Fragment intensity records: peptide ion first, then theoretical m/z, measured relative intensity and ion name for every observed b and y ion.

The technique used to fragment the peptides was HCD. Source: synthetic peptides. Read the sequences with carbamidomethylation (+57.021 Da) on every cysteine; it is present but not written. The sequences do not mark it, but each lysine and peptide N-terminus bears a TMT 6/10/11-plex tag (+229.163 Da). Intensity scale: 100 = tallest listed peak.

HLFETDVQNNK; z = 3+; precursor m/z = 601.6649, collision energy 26
302.6844 2 y3^2
314.1944 2 b3^2
366.7137 8 y4^2
367.2291 4 b1
376.2757 12 y1
378.7157 12 b4^2
416.2479 3 y5^2
429.2396 7 b5^2
480.3132 7 b2
486.7531 100 b6^2
490.3187 21 y2
536.2872 15 b7^2
600.3165 11 b8^2
604.3616 45 y3
627.3816 7 b3
657.3380 4 b9^2
732.4202 25 y4
756.4242 9 b4
831.4886 2 y5
857.4719 4 b5
946.5155 1 y6
972.4988 28 b6
1071.5673 16 b7
1199.6259 3 b8

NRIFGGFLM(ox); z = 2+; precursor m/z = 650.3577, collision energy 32
166.0532 52 y1
279.1373 25 y2
344.2131 3 b1
380.7370 6 b4^2
409.2477 4 b5^2
426.2057 2 y3
437.7585 11 b6^2
500.3142 7 b2
511.2927 81 b7^2
540.2487 1 y5
567.8347 100 b8^2
613.3983 4 b3
687.3171 1 y6
760.4667 3 b4
817.4882 2 b5
874.5096 6 b6
956.5023 1 y8
1021.5781 24 b7
1134.6621 12 b8

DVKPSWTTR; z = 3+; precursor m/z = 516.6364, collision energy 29
175.1190 100 y1
345.1971 52 b1
377.2143 3 y3
401.2654 71 b3^2
444.2656 9 b2
493.3078 35 b5^2
552.8218 21 y7^2
586.3474 49 b6^2
602.3560 90 y8^2
636.8713 65 b7^2
687.3951 65 b8^2
747.3784 25 y6

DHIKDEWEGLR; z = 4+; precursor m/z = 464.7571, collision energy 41
175.1190 47 y1
241.6317 25 b2^2
288.2030 5 y2
318.2042 7 b4^3
345.1971 57 b1
345.2245 21 y3
356.5465 33 b5^3
399.5607 2 b6^3
421.2295 2 y8^3
474.2671 36 y4
482.2561 100 b2
534.3161 39 b5^2
595.3401 5 b3
598.8374 12 b6^2
631.3406 10 y8^2
660.3464 18 y5
687.8826 2 y9^2
789.3890 8 y6
904.4159 6 y7

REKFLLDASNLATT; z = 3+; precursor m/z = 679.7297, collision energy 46
120.0655 23 y1
193.6393 1 b1^2
221.1132 17 y2
386.2713 9 b1
436.7896 5 b3^2
510.3238 9 b4^2
515.3139 5 b2
566.8658 16 b5^2
623.4078 10 b6^2
680.9213 100 b7^2
716.4398 17 b8^2
759.9559 10 b9^2
816.9773 21 b10^2
959.5618 1 b13^2
1132.7242 3 b5
1360.8353 2 b7

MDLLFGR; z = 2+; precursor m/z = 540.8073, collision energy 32
175.1190 40 y1
232.1404 8 y2
361.2107 13 b1
379.2088 8 y3
476.2376 100 b2
492.2929 8 y4
589.3217 44 b3
605.3770 89 y5
702.4058 82 b4
720.4039 22 y6
849.4742 33 b5
906.4957 25 b6

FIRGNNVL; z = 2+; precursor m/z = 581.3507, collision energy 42
132.1019 18 y1
231.1703 15 y2
352.2263 7 b4^2
377.2386 80 b1
409.2477 28 b5^2
466.2692 100 b6^2
490.3227 80 b2
515.8034 17 b7^2
646.4238 3 b3
672.3787 11 y6
703.4453 6 b4
785.4628 14 y7
817.4882 9 b5
931.5311 15 b6

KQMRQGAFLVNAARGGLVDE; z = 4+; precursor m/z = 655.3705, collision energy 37
148.0604 66 y1
263.0874 70 y2
294.2177 5 b1^2
362.1558 1 y3
396.5743 1 b6^3
420.2533 18 b7^3
423.7672 3 b3^2
469.2761 49 b8^3
501.8178 12 b4^2
506.9708 45 b9^3
539.9937 20 b10^3
565.8470 5 b5^2
578.0079 23 b11^3
587.4281 5 b1
594.3578 5 b6^2
601.6870 8 b12^3
625.3660 5 b13^3
629.8763 49 b7^2
677.3997 11 b14^3
696.4069 8 b15^3
703.4106 100 b8^2
715.4140 45 b16^3
753.1087 59 b17^3
759.9526 54 b9^2
786.1315 12 b18^3
809.4868 15 b10^2
816.4210 14 y8
824.4738 24 b19^3
866.5082 11 b11^2
887.4581 9 y9
902.0268 7 b12^2
937.5453 5 b13^2
1001.5010 28 y10
1072.6174 3 b16^2
1100.5695 11 y11
1129.1594 4 b17^2

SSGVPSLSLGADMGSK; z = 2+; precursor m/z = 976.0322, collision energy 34
317.2022 21 b1
376.2757 43 y1
404.2343 18 b2
461.2557 100 b3
463.3078 17 y2
520.3292 26 y3
560.3242 93 b4
651.3697 56 y4
657.3769 4 b5
744.4089 16 b6
766.3967 16 y5
837.4338 8 y6
857.4930 10 b7
894.4553 26 y7
944.5250 14 b8
1007.5393 11 y8
1057.6091 4 b9
1094.5713 19 y9
1207.6554 8 y10
1300.6946 7 b12
1391.7402 25 y12